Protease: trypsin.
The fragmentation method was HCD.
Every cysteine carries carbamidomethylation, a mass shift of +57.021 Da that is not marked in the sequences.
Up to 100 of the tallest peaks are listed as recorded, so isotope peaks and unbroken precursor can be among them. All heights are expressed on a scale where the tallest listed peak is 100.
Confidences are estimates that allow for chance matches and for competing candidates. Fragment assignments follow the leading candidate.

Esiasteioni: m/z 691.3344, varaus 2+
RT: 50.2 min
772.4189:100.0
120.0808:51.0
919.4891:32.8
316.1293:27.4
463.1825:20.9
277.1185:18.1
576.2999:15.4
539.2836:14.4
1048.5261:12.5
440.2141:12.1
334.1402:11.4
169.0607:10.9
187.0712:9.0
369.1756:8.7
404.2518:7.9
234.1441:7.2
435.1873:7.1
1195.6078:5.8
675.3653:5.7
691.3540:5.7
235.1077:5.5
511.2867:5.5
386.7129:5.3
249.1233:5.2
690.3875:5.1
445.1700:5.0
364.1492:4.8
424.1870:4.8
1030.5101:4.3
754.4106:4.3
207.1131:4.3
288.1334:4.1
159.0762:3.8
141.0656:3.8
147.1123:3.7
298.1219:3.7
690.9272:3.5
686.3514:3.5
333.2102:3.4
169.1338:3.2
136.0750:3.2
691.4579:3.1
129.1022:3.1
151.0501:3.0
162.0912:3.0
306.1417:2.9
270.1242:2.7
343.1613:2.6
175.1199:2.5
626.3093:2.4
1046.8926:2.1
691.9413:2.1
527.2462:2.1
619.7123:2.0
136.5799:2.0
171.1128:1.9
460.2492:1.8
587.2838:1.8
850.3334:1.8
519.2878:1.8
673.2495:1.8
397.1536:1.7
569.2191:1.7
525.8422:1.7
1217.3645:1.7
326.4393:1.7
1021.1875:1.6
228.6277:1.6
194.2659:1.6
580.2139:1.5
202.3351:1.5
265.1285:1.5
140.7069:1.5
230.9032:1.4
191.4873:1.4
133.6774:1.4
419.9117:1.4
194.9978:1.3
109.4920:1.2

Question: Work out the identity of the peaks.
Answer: imm F = 120.08, y1-H2O = 129.10, y1 = 147.11, a2 = 159.08, b2-H2O = 169.06, int. AV = 171.11, b2 = 187.07, int. SF-CO = 207.11, y2 = 234.14, int. SF = 235.11, int. FE-CO = 249.12, int. FE = 277.12, a3 = 306.14, b3-H2O = 316.13, y3 = 333.21, b3 = 334.14, int. VGDA = 343.16, int. SFE = 364.15, int. PVGD = 369.18, y8²⁺ = 386.71, y4 = 404.25, int. FEF = 424.19, a4 = 435.19, int. PVGDA = 440.21, b4-H2O = 445.17, y9²⁺ = 460.25, b4 = 463.18, int. PVGDAV = 539.28, y6 = 576.30, y7 = 675.37, y8-H2O = 754.41, y8 = 772.42, y9 = 919.49, y10-H2O = 1030.51, y10 = 1048.53, y11 = 1195.61

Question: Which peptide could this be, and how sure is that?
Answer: (ac)-GSFEFPVGDAVSK
Conf.: 0.99
Other possibilities: none

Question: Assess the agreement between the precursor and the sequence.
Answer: Calculated m/z 691.3353 implies an error of -1.4 ppm.

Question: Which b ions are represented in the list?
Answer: b2, b3 and b4.

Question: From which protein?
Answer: Complement C4-A (C4A, P0C0L4), residues 917 to 929; the same sequence is also encoded elsewhere (other genes: 1).